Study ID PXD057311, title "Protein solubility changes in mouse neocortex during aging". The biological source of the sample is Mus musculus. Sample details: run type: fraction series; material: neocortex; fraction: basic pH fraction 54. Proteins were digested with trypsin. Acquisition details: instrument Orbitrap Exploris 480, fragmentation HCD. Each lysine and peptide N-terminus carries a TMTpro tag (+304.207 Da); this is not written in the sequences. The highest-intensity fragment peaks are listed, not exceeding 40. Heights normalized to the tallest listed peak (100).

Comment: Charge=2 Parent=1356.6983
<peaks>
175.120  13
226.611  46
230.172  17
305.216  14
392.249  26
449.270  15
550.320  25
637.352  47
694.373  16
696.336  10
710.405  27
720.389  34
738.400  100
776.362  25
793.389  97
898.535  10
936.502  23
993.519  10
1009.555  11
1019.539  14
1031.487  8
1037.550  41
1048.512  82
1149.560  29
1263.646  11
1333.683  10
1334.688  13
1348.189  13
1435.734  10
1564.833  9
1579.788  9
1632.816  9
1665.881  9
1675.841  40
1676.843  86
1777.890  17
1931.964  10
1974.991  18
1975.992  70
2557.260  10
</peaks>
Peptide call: SGTSTPTTPGSTAITPGTPPSYSSR, probability 0.99
Modified residues: only the fixed ones; Calculated monoisotopic mass: 2711.3575 Da; Share of listed intensity explained: 68%; Bond coverage: 13 of 24; Taxon: Mus musculus
Annotation: y1 = 175.120 | tag ion = 305.216 | b1 = 392.249 | b2 = 449.270 | b3 = 550.320 | b4 = 637.352 | y6 = 696.336 | a5 = 710.405 | b5-18 = 720.389 | b5 = 738.400 | y7-17 = 776.362 | y7 = 793.389 | b7 = 936.502 | a8 = 1009.555 | b8-18 = 1019.539 | y10-17 = 1031.487 | b8 = 1037.550 | y10 = 1048.512 | y11 = 1149.560 | y13 = 1333.683 | y13 M+1 = 1334.688 | precursor-17(2+) = 1348.189 | y17 = 1675.841 | y20 = 1974.991